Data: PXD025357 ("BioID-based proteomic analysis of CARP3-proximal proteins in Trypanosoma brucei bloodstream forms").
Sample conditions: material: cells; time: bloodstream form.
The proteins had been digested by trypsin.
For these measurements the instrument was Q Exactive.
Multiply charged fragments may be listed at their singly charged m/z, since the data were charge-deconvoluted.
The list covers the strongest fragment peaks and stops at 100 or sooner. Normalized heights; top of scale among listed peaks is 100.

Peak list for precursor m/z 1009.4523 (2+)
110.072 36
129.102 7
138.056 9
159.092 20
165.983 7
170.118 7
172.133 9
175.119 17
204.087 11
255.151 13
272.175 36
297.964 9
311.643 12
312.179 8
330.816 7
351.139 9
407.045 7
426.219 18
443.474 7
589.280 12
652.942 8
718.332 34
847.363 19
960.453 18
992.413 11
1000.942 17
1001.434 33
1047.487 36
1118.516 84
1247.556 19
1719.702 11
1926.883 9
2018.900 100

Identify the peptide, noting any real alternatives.
WLNDNQEASLEEYNHR - near certain, 99%

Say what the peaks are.
110.072 (immonium H), 159.092 (immonium W), 175.119 (y1), 272.175 (a2), 312.179 (y2), 426.219 (y3), 589.280 (y4), 718.332 (y5), 847.363 (y6), 960.453 (y7), 1000.942 (prec-NH3^2), 1047.487 (y8), 1118.516 (y9), 1247.556 (y10)

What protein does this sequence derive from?
Heat shock 70 kDa protein 4 (P11145), residues 583 to 598.

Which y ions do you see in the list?
y1, y2, y3, y4, y5, y6, y7, y8, y9 and y10.

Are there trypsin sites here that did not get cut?
No.